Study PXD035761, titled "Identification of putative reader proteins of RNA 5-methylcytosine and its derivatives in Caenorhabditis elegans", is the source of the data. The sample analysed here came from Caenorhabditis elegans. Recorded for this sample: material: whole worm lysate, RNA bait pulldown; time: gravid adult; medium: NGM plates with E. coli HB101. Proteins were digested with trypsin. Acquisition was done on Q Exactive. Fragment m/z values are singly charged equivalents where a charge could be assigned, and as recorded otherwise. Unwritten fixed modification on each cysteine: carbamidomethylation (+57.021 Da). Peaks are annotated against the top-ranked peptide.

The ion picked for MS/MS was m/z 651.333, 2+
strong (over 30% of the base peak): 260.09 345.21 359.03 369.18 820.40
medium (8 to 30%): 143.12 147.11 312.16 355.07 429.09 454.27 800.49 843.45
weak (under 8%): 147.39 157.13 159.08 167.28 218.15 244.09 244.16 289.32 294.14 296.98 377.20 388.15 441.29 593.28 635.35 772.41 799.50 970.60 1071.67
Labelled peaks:
* 820.40 = y_8
* 369.18 = b_4
* 147.11 = y_1
* 312.16 = b_3
* 377.20 = y_3
* 593.28 = y_5
* 294.14 = b_3-H2O
Putative peptide: [-17.0265]-QSLGIGGLESTEK (99%)
Molecular formula: C55H92N14O22 | Bonds covered: 6 of 12 | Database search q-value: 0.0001 | Species: Caenorhabditis elegans | Neutral mass: 1300.651 Da | Residues whose order the peaks leave open: Q1-L3, G6-L8, E9-S10, T11-E12